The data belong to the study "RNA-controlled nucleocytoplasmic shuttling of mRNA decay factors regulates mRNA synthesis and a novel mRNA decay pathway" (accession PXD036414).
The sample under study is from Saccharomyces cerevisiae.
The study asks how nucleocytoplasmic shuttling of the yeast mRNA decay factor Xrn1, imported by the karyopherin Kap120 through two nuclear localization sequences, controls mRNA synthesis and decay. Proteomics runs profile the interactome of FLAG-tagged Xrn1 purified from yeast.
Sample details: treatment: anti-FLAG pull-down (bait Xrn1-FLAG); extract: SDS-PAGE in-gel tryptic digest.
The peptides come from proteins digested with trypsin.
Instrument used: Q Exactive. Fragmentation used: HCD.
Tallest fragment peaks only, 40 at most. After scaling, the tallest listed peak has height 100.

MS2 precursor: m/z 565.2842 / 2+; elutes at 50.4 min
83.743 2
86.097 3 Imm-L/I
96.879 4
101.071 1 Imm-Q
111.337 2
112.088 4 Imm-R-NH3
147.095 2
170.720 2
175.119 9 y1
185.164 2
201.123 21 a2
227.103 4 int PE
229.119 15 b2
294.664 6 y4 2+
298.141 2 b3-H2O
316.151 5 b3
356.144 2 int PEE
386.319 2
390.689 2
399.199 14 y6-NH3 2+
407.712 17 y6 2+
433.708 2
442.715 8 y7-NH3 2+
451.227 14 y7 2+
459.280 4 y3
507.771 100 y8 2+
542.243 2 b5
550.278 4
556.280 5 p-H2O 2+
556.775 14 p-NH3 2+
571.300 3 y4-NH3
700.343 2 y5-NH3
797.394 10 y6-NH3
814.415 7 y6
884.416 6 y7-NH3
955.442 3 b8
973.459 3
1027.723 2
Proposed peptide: DLSPEEQRR 99%
Chemical formula: C45H76N16O18
Theoretical neutral mass: 1128.5523 Da
Precursor error: +1.3 ppm
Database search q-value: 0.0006